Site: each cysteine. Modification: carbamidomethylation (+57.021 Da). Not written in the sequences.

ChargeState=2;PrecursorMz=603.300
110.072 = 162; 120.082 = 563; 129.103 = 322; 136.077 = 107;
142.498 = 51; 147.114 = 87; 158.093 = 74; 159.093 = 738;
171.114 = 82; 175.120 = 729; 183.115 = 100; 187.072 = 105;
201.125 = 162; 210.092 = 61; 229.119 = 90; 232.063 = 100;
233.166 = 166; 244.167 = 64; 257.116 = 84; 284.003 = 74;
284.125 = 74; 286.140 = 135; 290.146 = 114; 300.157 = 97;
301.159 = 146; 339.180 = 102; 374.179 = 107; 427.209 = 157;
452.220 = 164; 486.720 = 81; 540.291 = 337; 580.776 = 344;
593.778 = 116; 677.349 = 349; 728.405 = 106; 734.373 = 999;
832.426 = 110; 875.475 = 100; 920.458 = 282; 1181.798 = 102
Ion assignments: 175.120 -> y1+ +R | 290.146 -> y2+ +D | 427.209 -> y3+ +H | 540.291 -> y4+ +L | 677.349 -> y5+ +H | 339.180 -> y5++ | 734.373 -> y6+ +G | 920.458 -> y7+ +W | 286.140 -> b3+ +GDL | 158.093 -> y1-NH3+ | 452.220 -> y7-NH3++ | 201.125 -> int DL-CO | 229.119 -> int DL | 110.072 -> Imm-H | 159.093 -> Imm-W
Suggested sequence: GDLWGHLHDR
P(correct): 0.99
Mods: none | Chemical formula: C53H76N18O15 | Calculated monoisotopic mass: 1204.5738 Da | Intensity explained: 58% | Backbone bonds with an ion: 7 of 9 | Species: Homo sapiens

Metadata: The sample was obtained from Homo sapiens. Fragmentation used: HCD.